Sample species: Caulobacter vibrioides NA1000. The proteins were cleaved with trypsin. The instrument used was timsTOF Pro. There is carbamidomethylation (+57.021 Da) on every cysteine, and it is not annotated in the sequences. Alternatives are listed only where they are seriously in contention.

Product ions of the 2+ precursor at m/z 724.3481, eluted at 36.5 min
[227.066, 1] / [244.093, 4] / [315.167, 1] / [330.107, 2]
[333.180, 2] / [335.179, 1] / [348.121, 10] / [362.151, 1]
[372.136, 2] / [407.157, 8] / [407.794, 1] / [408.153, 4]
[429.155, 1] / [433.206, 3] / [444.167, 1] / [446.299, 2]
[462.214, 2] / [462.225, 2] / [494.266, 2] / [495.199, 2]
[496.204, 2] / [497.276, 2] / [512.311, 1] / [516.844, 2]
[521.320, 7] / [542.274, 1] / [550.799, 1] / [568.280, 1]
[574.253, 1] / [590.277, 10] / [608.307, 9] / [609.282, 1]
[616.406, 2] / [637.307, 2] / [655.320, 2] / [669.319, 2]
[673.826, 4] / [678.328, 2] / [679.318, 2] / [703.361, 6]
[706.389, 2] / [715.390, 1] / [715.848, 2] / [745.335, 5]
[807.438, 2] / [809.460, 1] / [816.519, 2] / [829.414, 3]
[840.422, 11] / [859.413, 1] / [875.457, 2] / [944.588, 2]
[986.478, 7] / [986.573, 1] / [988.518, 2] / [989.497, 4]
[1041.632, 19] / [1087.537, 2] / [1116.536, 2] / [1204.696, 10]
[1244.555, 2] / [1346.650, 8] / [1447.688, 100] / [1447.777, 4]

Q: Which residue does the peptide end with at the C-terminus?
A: Lysine, K.

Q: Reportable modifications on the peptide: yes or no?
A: No, none to report.

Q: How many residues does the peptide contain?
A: It has 12 residues.

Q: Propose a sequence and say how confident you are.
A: TMDLFHIQEEGK (high, 99%)

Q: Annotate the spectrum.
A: 333.180 (y3 +EGK), 462.214 (y4 +E), 590.277 (y5 +Q), 703.361 (y6 +I), 840.422 (y7 +H), 550.799 (y9++ +LF), 608.307 (y10++ +D), 1346.650 (y11 +M), 673.826 (y11++), 348.121 (b3 +TMD), 745.335 (b6 +LFH), 986.478 (b8 +IQ), 1244.555 (b10 +EE), 315.167 (y3-H2O), 542.274 (y9-NH3++), 330.107 (b3-H2O), 715.848 (prec-NH3++), 1447.688 (prec)
Another precursor seems to contribute: NEYPQTVAVVLSK, charge 2, m/z 724.39; its peaks: 244.093 (b2), 407.157 (b3), 446.299 (y4), 616.406 (y6), 816.519 (y8), 1041.632 (y10), 1204.696 (y11)